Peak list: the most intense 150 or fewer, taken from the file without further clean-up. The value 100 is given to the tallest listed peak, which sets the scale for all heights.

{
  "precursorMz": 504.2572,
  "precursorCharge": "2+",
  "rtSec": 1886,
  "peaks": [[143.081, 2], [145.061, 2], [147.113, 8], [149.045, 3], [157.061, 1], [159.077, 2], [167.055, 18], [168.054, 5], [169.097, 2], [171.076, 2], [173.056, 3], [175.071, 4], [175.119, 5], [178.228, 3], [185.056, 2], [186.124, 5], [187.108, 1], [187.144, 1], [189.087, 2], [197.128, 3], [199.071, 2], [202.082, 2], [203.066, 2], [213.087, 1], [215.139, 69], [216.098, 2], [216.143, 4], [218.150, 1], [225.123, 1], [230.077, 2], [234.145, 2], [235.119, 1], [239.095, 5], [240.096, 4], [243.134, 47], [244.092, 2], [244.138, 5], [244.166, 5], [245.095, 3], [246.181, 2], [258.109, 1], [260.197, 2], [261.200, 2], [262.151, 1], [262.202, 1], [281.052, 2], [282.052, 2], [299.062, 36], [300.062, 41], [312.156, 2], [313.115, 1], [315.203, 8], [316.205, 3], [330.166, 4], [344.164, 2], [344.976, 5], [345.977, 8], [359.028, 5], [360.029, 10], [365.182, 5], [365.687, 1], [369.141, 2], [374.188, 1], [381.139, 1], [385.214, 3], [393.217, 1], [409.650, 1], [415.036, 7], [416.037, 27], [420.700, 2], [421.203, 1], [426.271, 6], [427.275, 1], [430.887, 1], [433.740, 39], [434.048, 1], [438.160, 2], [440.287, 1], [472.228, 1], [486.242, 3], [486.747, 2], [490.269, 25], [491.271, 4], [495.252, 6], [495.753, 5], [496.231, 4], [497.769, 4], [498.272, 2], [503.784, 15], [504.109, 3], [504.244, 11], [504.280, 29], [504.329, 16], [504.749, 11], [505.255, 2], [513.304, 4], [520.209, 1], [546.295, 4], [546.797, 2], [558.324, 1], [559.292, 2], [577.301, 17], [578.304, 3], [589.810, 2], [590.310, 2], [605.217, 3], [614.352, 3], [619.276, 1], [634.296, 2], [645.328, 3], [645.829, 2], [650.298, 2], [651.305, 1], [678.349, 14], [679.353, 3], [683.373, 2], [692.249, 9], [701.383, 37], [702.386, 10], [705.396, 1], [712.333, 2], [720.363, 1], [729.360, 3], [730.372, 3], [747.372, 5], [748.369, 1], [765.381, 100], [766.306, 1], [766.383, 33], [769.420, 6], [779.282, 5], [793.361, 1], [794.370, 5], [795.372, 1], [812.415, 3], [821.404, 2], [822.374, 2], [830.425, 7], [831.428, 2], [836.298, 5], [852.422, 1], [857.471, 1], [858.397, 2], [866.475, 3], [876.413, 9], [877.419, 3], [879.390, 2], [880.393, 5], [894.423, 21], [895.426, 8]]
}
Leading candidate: LESTSPM[+15.9949]VK (99%)
Mods: oxidation on M7 | Calculated mass: 1006.5005 Da | Explained intensity: 48% | Bonds covered: 8 of 8
Matched peaks: 765.381 [y(7)] | 215.139 [a(2)] | 243.134 [b(2)] | 701.383 [y(7)-CH4SO] | 766.383 [y(7) iso1] | 490.269 [y(4)] | 894.423 [y(8)] | 577.301 [y(5)] | 678.349 [y(6)] | 702.386 [y(7)-CH4SO iso1] | 876.413 [y(8)-H2O] | 147.113 [y(1)] | 895.426 [y(8) iso1] | 830.425 [y(8)-CH4SO] | 426.271 [y(4)-CH4SO] | 495.252 [p-H2O++] | 495.753 [p-H2O++ iso1] | 747.372 [y(7)-H2O] | 244.138 [b(2) iso1] | 491.271 [y(4) iso1] | 216.143 [a(2) iso1] | 330.166 [b(3)] | 513.304 [y(5)-CH4SO] | 614.352 [y(6)-CH4SO] | 679.353 [y(6) iso1] | 578.304 [y(5) iso1] | 245.095 [internal PM[+15.9949]] | 877.419 [y(8)-H2O iso1] | 189.087 [internal ST] | 171.076 [internal ST-H2O] | 831.428 [y(8)-CH4SO iso1] | 344.164 [internal PM[+15.9949]V] | 246.181 [y(2)] | 559.292 [y(5)-H2O] | 312.156 [b(3)-H2O] | 393.217 [y(3)] | 427.275 [y(4)-CH4SO iso1] | 374.188 [y(7)-H2O++] | 225.123 [b(2)-H2O]

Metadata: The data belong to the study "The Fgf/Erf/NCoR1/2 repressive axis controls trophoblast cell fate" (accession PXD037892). The sample was prepared from Mus musculus. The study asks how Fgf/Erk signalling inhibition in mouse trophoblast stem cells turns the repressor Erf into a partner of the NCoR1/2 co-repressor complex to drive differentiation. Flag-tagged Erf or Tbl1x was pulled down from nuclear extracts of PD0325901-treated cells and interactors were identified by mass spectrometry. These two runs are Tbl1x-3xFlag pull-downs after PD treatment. Conditions of this sample: strain: TSGFP trophoblast stem cell line; material: trophoblast stem cells; genotype: Tbl1x-3xFlag overexpression; treatment: PD0325901; dose: 3 µM; extract: anti-FLAG co-immunoprecipitation of nuclear extract, on-bead digest; method: Orbitrap Fusion Lumos. Proteolytic enzyme: trypsin. Precursors were fragmented using HCD.